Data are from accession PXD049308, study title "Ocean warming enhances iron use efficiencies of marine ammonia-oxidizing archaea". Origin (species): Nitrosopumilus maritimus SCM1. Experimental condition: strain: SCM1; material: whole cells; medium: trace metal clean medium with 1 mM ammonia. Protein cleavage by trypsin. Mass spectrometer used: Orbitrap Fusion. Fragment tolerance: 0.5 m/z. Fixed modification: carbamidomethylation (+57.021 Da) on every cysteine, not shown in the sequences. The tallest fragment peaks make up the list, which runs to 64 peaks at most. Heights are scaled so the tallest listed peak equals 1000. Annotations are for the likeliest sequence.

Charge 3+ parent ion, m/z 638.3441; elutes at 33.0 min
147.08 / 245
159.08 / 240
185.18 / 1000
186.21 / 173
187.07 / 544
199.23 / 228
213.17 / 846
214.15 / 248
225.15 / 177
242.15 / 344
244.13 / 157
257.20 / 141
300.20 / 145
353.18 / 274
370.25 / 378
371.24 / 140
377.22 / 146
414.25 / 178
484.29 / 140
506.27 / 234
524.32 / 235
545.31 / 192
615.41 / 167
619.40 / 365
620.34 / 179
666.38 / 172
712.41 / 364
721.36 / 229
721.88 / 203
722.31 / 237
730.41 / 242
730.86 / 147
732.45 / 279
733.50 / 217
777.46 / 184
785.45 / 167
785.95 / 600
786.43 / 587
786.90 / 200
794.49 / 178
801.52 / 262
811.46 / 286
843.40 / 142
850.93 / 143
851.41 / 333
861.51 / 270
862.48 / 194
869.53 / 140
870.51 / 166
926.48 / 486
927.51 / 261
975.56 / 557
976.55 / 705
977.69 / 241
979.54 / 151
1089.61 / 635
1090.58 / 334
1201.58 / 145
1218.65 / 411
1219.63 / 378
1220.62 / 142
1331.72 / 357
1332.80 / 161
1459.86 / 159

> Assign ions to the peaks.
- y1, 147.08
- y4, 484.29
- y6, 712.41
- y7, 811.46
- y8, 926.48
- y9, 1089.61
- y9(2+), 545.31
- y10, 1218.65
- y11, 1331.72
- y11(2+), 666.38
- y12, 1459.86
- y12(2+), 730.41
- y14(2+), 851.41
- b2, 213.17
- y12-H2O(2+), 721.36
- y13-H2O(2+), 785.45
- a2, 185.18
- y13(2+) or y7-NH3, 794.49
- b10 or y10-NH3, 1201.58
- y8+i, 927.51
- y9+i, 1090.58
- y10+i, 1219.63
- y11+i, 1332.80

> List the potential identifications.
{"VLIQQIEYDVNNHTVK": "99%"}

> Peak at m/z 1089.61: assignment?
The ion observed at m/z 1089.61 is y9. It represents the last 9 residues (YDVNNHTVK), charge 1+.

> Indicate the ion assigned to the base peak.
For m/z 185.18, the assignment is a2: the first 2 residues (VL), charge 1+, minus CO.

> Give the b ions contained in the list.
b2.